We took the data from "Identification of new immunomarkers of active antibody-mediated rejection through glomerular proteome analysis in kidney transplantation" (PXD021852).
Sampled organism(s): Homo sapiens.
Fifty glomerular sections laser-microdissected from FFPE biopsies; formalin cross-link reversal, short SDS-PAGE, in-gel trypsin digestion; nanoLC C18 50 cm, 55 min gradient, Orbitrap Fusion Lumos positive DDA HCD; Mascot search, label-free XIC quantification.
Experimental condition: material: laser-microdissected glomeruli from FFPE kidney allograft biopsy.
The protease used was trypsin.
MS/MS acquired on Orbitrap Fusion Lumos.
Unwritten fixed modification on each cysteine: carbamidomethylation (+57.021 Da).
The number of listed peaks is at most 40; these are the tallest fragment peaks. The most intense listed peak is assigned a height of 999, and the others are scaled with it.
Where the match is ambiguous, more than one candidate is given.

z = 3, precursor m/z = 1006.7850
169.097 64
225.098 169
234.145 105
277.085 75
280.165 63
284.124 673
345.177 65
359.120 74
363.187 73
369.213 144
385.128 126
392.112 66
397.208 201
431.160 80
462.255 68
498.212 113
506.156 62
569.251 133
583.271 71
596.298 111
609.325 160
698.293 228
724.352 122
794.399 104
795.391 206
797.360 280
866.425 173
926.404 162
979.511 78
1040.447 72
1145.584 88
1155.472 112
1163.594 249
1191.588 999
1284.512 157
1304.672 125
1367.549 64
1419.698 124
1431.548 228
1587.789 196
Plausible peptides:
* SHCIAEVENDEM(ox)PADLPS(fo)LAADFVESK, probability 85%
From protein: Albumin (ALB, P02768); Location: 311-337; Species: Homo sapiens
Fragment assignments:
169.097 64 PA internal
225.098 169 b2
234.145 105 y2
277.085 75 EM(ox) internal
280.165 63 none
284.124 673 PAD internal
345.177 65 y3-H2O
359.120 74 END internal
363.187 73 y3
369.213 144 none
385.128 126 b3
392.112 66 DEM(ox) internal
397.208 201 PADL internal
431.160 80 M(ox)PAD internal
462.255 68 y4
498.212 113 b4
506.156 62 NDEM(ox) internal
569.251 133 b5
583.271 71 PS(fo)LAAD internal
596.298 111 y11++
609.325 160 y5
698.293 228 b6
724.352 122 y6
794.399 104 y15++
795.391 206 y7
797.360 280 b7
866.425 173 y8
926.404 162 b8
979.511 78 y9
1040.447 72 b9
1145.584 88 none
1155.472 112 b10
1163.594 249 none
1191.588 999 y11
1284.512 157 b11
1304.672 125 y12
1367.549 64 b12-CH4SO
1419.698 124 y13
1431.548 228 b12
1587.789 196 y15